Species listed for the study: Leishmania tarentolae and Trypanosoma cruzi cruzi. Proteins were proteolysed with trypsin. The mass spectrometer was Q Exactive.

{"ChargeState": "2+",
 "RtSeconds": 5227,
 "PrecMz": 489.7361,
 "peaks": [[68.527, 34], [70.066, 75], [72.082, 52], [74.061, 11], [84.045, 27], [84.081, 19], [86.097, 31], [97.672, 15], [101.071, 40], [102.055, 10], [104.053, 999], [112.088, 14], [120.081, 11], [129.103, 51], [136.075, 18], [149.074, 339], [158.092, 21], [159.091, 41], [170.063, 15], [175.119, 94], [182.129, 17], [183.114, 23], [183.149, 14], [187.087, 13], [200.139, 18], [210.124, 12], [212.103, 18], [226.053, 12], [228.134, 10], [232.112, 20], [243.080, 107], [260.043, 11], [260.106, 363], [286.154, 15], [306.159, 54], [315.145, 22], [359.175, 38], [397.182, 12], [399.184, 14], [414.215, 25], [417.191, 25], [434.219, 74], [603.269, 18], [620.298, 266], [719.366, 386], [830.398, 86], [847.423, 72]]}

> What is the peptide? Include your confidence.
MQVWQMR (prob. 0.99)

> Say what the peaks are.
{"imm. M": 104.053, "y5+": 719.366, "b2+": 260.106, "y4+": 620.298, "b2-NH3+": 243.080, "y1+": 175.119, "y6-NH3+": 830.398, "y3+": 434.219, "y6+": 847.423, "y2+": 306.159, "imm. V": 72.082, "imm. W": 159.091, "imm. Q": 101.071, "b3+": 359.175, "imm. Q-NH3": 84.045, "y3-NH3+": 417.191, "internal QVW": 414.215, "internal WQ": 315.145, "y1-NH3+": 158.092, "a2+": 232.112, "y4-NH3+": 603.269, "internal QV-CO": 200.139, "internal VW": 286.154, "imm. R-NH3": 112.088, "internal QV": 228.134}